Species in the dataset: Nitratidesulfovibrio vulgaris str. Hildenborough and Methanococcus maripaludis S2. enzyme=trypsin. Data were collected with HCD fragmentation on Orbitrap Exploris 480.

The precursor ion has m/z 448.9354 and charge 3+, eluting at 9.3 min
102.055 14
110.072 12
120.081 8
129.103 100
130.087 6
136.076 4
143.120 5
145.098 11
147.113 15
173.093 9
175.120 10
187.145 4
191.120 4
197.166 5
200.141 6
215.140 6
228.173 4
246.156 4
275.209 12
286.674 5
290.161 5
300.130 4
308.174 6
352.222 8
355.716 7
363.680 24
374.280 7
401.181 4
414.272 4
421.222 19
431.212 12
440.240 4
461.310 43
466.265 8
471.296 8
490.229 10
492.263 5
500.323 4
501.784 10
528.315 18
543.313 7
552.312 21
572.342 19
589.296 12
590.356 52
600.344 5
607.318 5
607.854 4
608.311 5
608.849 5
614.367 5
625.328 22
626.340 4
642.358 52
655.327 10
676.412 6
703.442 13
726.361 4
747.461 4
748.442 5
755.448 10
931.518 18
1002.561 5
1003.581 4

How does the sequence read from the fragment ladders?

The precursor appears at m/z 448.9354 with charge 3+; its neutral mass is 1343.784 Da.

y series, read from the C-terminus, beginning at water plus a proton (19.018):
y1 147.113: +128.095 = K
y2 275.209: +128.096 = K
y3 374.280: +99.071 = V
y4 461.310: +87.030 = S
y5 590.356: +129.046 = E
y6 703.442: +113.086 = L/I
y? 931.518: +228.076 = a gap that could be M + P, or N + N
y? 1002.561: +71.043 = A
From the end of the y ladder to the whole peptide (MH+): 342.23 = an open gap

Beginning at a proton (1.007), read the b ions from the N-terminus:
b? 414.272: +413.265 = an open gap
b? 471.296: +57.024 = G
b? 528.315: +57.019 = G
b? 642.358: +114.043 = N
b? 755.448: +113.090 = L/I

Putting the steps together: [342.23]AGGNLESVKK. This is not a full sequence. Any L could be I.

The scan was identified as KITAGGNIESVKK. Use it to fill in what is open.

The gap of 342.23 is KIT, calculated 342.227.
Whole peptide: calculated 1343.777 Da, measured 1343.784.

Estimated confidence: high
Annotation: imm E = 102.055; y1-H2O = 129.103; y1-NH3 = 130.087; TA-CO internal = 145.098; y1 = 147.113; TA internal = 173.093; IT-CO internal = 187.145; IT internal = 215.140; VK internal = 228.173; y2 = 275.209; y5-H2O^2+ = 286.674; AGGN internal = 300.130; y6^2+ = 352.222; y3 = 374.280; b4 = 414.272; y4 = 461.310; y9^2+ = 466.265; b5 = 471.296; a6 = 500.323; y10^2+ = 501.784; b6 = 528.315; y11^2+ = 552.312; y5-H2O = 572.342; y5 = 590.356; y12-NH3^2+ = 600.344; y12^2+ = 608.849; a7 = 614.367; b7-NH3 = 625.328; b7 = 642.358; y6 = 703.442; b8 = 755.448; y9 = 931.518; y10 = 1002.561